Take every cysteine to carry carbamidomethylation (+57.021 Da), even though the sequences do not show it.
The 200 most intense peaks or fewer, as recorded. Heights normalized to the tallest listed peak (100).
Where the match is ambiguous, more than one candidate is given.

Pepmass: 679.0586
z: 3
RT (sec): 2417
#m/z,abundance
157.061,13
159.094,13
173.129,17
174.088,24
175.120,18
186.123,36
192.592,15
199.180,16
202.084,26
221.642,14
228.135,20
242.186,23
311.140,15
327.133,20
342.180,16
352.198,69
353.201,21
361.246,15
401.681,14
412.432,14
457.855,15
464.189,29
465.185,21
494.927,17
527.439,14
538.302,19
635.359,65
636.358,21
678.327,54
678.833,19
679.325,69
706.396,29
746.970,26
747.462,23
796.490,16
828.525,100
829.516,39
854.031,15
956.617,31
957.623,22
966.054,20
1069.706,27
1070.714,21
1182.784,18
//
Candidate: NSQNVFYILKPIGSITLK 90%
Modifications: none
Chemical formula: C95H155N23O26
Share of listed intensity explained: 32%
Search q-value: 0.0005
Assigned peaks: 174.088 is a2; 202.084 is b2; 242.186 is y2-H2O; 342.180 is internal QNV; 361.246 is y3; 746.970 is y13 2+; 796.490 is y14 2+; 828.525 is y8; 956.617 is y9; 957.623 is y9 13C; 1069.706 is y10; 1070.714 is y10 13C; 1182.784 is y11

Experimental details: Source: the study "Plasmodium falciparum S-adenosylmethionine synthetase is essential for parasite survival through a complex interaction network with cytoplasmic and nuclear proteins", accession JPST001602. Experimental condition: organism: Plasmodium falciparum; strain: NF54; extract: streptavidin pull-down of biotinylated proteins; method: nanoLC-MS/MS Orbitrap Exploris 480 DDA positive mode. Digestion enzyme: trypsin. The peptide ions were fragmented by HCD.